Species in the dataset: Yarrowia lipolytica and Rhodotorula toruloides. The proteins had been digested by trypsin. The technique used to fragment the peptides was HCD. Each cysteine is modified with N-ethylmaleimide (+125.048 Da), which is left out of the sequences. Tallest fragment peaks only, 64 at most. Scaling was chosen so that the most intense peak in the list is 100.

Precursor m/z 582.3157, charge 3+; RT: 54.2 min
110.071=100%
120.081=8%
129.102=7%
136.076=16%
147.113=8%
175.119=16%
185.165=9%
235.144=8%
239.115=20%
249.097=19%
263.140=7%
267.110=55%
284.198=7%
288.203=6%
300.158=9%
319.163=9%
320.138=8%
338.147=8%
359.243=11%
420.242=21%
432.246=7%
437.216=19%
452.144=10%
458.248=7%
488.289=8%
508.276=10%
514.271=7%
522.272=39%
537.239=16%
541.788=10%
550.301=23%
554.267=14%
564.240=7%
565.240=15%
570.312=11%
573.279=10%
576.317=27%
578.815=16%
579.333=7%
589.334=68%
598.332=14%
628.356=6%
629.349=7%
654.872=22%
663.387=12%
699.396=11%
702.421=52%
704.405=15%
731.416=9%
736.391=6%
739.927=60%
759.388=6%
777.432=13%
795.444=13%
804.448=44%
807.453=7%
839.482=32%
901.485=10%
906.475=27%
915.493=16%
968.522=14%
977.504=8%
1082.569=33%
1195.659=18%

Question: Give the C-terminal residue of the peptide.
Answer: Arginine, written R.

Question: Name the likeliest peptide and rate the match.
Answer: HEAVILNEHLTEALR [0.99]

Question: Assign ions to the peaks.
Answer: {"110.071": "Imm-H", "175.119": "y1", "239.115": "a2", "249.097": "b2-H2O", "267.110": "b2", "284.198": "internal AVI", "288.203": "y2", "300.158": "internal EAV", "320.138": "b3-H2O", "338.147": "b3", "359.243": "y3", "420.242": "y7++", "437.216": "b4", "488.289": "y4", "522.272": "b9++", "541.788": "y9++", "550.301": "b5", "576.317": "parent-H2O+++", "578.815": "b10++", "589.334": "y5", "598.332": "y10++", "654.872": "y11++", "663.387": "b6", "702.421": "y6", "704.405": "y12++", "731.416": "y13-NH3++", "739.927": "y13++", "777.432": "b7", "795.444": "y14-H2O++", "804.448": "y14++", "839.482": "y7", "906.475": "b8", "968.522": "y8", "1082.569": "y9", "1195.659": "y10"}